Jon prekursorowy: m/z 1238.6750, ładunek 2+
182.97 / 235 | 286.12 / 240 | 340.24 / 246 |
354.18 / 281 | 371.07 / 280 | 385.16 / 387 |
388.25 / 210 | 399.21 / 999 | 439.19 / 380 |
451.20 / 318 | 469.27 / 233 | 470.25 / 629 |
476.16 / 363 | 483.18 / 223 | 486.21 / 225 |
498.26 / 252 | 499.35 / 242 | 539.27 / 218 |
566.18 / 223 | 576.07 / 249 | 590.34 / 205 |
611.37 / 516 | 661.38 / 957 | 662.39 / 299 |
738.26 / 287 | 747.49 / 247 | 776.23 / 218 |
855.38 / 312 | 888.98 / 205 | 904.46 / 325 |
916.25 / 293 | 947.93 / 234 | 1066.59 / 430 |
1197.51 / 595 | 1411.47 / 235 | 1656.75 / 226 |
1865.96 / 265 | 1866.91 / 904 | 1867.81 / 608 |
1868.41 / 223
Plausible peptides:
  GDLLVIPIEESLMYIEPIYLR, probable
Chemical formula: C116H186N24O33S | Calculated monoisotopic mass: 2475.3335 Da | Cleavages seen: 8 of 20 | From protein: UPF0182 protein Tery_4385 (Tery_4385, Q10WK0) | Taxon: Trichodesmium erythraeum | Observed mass: 2475.335 Da | Order not fixed by the main ion series: G1-L3, P7-L12, Y14-E16, P17-I18, Y19-R21
What each peak is: 286.12 [b3] | 371.07 [a4] | 399.21 [b4] | 451.20 [y3] | 470.25 [a5] | 498.26 [b5] | 611.37 [b6] | 661.38 [y5] | 662.39 [y5 isotope] | 1066.59 [y8] | 1197.51 [y9] | 1865.96 [y15]

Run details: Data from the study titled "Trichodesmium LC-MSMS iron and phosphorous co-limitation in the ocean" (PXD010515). The sample derives from Trichodesmium erythraeum IMS101. Conditions of this sample: strain: IMS101. The protein sample was treated with trypsin for digestion. What were the spectra measured on? Orbitrap Fusion. Fragments were measured at unit resolution, so match them within 0.5 m/z.